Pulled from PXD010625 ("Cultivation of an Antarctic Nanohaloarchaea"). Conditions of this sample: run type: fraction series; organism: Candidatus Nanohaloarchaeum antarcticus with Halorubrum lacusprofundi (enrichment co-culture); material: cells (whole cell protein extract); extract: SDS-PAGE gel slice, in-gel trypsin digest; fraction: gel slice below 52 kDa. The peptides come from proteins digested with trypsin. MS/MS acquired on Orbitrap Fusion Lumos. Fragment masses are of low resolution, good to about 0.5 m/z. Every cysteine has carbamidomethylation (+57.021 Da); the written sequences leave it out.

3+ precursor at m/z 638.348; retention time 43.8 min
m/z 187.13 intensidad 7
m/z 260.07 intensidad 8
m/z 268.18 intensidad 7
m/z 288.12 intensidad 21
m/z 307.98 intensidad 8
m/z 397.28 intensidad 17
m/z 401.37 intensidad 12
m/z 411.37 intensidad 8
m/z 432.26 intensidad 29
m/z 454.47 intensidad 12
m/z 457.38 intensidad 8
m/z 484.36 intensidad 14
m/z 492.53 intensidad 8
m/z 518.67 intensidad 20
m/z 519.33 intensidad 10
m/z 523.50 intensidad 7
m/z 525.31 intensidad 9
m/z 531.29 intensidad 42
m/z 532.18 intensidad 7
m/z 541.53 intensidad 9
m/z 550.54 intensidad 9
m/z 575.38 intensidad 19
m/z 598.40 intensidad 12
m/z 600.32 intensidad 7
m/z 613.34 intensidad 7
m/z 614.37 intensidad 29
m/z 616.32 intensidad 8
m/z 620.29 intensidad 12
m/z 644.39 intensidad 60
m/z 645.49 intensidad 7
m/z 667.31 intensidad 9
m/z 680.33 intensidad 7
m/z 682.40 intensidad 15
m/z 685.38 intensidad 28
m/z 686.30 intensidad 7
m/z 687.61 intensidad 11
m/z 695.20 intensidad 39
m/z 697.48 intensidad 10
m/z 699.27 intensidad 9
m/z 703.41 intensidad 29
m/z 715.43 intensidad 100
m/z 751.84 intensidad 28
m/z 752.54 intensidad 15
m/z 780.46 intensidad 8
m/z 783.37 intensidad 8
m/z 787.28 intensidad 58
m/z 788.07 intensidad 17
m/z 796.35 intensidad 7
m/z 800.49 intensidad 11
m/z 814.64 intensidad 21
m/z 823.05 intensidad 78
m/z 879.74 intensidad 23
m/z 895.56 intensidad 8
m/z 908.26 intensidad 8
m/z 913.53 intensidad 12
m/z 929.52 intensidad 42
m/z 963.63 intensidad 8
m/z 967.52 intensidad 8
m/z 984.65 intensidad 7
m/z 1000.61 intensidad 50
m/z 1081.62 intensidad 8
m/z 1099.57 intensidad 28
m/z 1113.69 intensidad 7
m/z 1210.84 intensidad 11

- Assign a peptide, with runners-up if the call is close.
  TWITNSPIADVAIVWAR (0.99)

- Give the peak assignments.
  260.07: a2 | 288.12: b2 | 401.37: b3 | 432.26: y3 | 457.38: b8++ | 531.29: y4 | 532.18: y4 isotope | 541.53: b10-H2O++ | 550.54: b10++ | 598.40: b5-H2O | 616.32: b5 | 644.39: y5 | 645.49: y5 isotope | 685.38: b6-H2O | 697.48: y6-H2O or y13-H2O++ | 703.41: b6 | 715.43: y6 | 783.37: b7-NH3 | 800.49: b7 | 814.64: y7 | 913.53: b8 | 929.52: y8 | 967.52: b9-NH3 | 984.65: b9 | 1000.61: y9 | 1081.62: b10-H2O | 1099.57: b10 | 1113.69: y10 | 1210.84: y11

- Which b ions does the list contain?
  b2, b3, b5, b6, b7, b8, b9 and b10.